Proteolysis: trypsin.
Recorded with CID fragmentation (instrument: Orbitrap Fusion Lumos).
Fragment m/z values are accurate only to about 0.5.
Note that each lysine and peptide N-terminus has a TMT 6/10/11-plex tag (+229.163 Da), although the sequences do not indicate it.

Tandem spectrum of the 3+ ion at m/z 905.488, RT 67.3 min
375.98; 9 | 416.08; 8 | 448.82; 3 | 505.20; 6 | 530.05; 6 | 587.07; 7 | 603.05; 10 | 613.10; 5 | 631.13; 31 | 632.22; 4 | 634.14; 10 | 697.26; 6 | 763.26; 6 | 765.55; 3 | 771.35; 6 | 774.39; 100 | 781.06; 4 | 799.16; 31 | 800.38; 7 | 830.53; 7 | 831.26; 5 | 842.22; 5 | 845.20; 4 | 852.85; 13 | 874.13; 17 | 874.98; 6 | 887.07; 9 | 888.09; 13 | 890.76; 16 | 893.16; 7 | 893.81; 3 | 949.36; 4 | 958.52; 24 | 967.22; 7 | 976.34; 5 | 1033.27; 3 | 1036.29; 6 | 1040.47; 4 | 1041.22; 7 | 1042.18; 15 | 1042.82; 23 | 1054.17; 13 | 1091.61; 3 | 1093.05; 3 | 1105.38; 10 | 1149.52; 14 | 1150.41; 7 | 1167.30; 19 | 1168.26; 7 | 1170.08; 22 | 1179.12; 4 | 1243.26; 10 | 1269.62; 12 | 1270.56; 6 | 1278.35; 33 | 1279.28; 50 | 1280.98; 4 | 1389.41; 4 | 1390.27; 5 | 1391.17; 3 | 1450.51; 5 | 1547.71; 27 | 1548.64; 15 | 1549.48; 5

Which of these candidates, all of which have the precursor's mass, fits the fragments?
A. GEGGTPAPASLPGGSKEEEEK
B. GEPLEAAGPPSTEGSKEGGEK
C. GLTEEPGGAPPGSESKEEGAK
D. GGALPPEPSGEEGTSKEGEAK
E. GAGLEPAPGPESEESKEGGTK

The answer is A. Matched b and y ion counts: 25 for A, 6 for B, 4 for C, 5 for D and 4 for E.

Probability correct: 99%
Assignments: 375.98 y1 | 505.20 y2 | 634.14 y3 | 763.26 y4 | 697.26 y8^2+ | 1450.51 y9 | 1547.71 y10 | 774.39 y10^2+ | 958.52 y14^2+ | 1042.82 y16^2+ | 1093.05 y17^2+ | 416.08 b2 | 530.05 b4 | 631.13 b5 | 799.16 b7 | 967.22 b9 | 1054.17 b10 | 1167.30 b11 | 976.34 b17^2+ | 1105.38 b19^2+ | 1170.08 b20^2+ | 613.10 b5-18 | 1036.29 b10-18 | 603.05 a5 | 874.13 y12^2+ or y5-18 | 632.22 b5 iso1 | 1168.26 b11 iso1 | 1548.64 y10 iso1